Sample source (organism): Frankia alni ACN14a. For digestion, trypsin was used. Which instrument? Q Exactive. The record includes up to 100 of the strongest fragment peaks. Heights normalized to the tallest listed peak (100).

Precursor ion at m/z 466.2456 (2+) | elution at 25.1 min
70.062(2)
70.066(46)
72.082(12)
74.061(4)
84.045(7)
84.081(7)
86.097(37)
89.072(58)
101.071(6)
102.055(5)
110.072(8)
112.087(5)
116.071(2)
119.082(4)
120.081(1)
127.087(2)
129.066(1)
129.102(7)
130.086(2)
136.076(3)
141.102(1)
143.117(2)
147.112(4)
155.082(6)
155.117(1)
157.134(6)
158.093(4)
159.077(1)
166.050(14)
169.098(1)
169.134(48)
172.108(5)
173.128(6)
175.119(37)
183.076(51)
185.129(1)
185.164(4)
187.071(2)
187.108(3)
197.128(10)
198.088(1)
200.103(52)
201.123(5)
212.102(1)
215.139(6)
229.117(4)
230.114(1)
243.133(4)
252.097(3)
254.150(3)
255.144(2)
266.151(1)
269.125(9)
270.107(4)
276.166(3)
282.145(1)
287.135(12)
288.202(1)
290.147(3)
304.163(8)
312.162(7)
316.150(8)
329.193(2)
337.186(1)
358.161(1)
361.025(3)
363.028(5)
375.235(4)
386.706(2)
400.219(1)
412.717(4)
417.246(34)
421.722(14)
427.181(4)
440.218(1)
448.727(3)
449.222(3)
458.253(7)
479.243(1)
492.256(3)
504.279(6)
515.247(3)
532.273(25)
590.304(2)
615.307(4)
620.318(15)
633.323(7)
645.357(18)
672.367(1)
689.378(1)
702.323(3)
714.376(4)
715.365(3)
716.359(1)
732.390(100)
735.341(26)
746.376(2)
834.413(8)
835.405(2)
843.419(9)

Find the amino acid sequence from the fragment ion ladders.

The neutral mass calculated from the precursor m/z 466.2456 and charge 2+ is 930.477 Da.

Start at 19.018 (water plus a proton) and follow the y series from the C-terminus:
y1 175.119: +156.101 = R
y2 304.163: +129.044 = E
y3 417.246: +113.083 = L/I
y4 532.273: +115.027 = D
y5 645.357: +113.084 = L/I
y6 732.390: +87.033 = S
MH+ minus the last y ion: 199.09 = a mass that would fit A + Q

b series, read from the N-terminus, starting from a proton (1.007):
b2 200.103: +199.096 = a mass that would fit A + Q
b3 287.135: +87.032 = S
b4 400.219: +113.084 = L/I
b5 515.247: +115.028 = D
From: last b ion; to: whole peptide (MH+ - H2O); difference: 398.23 = a stretch of undetermined residues

Partial sequence: {199.096}SLDLER. Leu and Ile weigh the same, so both are written L.

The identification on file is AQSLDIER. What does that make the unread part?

- AQ: calculated 199.096, observed 199.096
Total: 930.477 Da calculated, 930.477 Da from the precursor.

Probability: 99%
Ion assignments:
- y6, 732.390
- b2, 200.103
- b2-17, 183.076
- imm. L/I, 86.097
- y1, 175.119
- y3, 417.246
- y4, 532.273
- y5, 645.357
- y7-18(2+), 421.722
- b3, 287.135
- b3-18, 269.125
- y7-17, 843.419
- internal SLD, 316.150
- y2, 304.163
- imm. E-18, 84.045
- internal IE-28, 215.139
- imm. Q, 101.071
- internal SL-28, 173.128
- a2, 172.108
- imm. R-17, 112.087
- internal SL, 201.123
- imm. E, 102.055
- internal IE, 243.133
- y1-17, 158.093
- b3-17, 270.107
- internal LD, 229.117
- y6-18, 714.376
- y6-17, 715.365
- b5, 515.247
- b4, 400.219
- internal DIE, 358.161